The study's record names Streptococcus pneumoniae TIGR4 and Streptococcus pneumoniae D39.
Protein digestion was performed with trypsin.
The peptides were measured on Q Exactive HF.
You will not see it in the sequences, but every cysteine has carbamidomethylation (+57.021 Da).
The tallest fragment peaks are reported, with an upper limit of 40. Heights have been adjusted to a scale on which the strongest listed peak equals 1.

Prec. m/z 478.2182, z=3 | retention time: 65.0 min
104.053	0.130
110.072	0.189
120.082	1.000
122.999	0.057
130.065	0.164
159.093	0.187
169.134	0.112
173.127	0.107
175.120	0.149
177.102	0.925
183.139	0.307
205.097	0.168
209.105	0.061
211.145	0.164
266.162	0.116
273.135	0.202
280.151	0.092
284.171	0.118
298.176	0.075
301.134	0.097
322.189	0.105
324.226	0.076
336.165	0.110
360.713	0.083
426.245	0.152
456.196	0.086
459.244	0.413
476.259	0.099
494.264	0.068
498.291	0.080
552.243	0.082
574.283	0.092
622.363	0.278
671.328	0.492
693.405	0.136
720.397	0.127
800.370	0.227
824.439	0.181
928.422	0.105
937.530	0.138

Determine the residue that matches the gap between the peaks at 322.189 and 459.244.
For a gap of 137.055, the match is histidine (H), with residue mass 137.059.

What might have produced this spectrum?
GFNWQEPDHFR, very high, 99%

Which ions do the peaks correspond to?
175.12 = y1 +R | 322.19 = y2 +F | 459.24 = y3 +H | 574.28 = y4 +D | 671.33 = y5 +P | 336.17 = y5++ | 800.37 = y6 +E | 928.42 = y7 +Q | 205.10 = b2 +GF | 456.20 = y7-NH3++ | 301.13 = b3-H2O | 177.10 = a2 | 110.07 = imm. H | 120.08 = imm. F | 159.09 = imm. W
Likely also present: LSSPIIMAPVAAHK, 3+, precursor 478.94. Ions: 284.17 = y2 | 426.25 = y4 | 498.29 = b5 | 693.41 = y7 | 937.53 = y9